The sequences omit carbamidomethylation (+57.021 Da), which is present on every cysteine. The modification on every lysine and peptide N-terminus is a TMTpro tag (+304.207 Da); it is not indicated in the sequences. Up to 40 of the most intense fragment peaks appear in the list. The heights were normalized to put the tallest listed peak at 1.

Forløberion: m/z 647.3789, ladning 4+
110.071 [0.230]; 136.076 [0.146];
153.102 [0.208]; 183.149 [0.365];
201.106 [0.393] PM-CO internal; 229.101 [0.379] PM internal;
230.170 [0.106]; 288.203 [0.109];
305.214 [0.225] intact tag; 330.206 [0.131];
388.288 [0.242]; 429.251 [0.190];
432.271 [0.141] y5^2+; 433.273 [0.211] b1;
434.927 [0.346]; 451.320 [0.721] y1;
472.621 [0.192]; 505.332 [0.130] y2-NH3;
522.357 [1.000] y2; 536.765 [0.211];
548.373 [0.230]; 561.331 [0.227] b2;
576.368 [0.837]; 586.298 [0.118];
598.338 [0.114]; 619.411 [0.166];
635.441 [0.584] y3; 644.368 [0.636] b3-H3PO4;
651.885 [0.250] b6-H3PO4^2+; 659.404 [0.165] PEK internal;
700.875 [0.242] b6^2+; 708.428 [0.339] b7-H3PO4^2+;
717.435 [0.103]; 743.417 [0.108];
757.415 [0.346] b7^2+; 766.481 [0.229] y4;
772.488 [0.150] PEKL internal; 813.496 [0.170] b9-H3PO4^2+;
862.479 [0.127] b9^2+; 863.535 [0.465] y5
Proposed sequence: QQT[+79.9663]PEKLPIPMIAK (99%)
Calculated monoisotopic mass: 2585.4838 Da
Error: +1.1 ppm
Explained intensity: 63%
Protein match: Serine/threonine-protein kinase greatwall (MASTL, Q96GX5)
Residues: 517-530
Measured neutral mass: 2585.486 Da

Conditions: This sample is of Homo sapiens origin. Conditions of this sample: strain: HEC-50B; material: cells; time: 12 days culture; extract: phosphopeptides (Fe-NTA enrichment); mixed conditions: wild type and MAPK14 knockout, 2D monolayer and 3D spheroid; fraction: 1. Peptides were generated by digestion with trypsin. The instrument was Orbitrap Exploris 480, and the fragmentation method was HCD.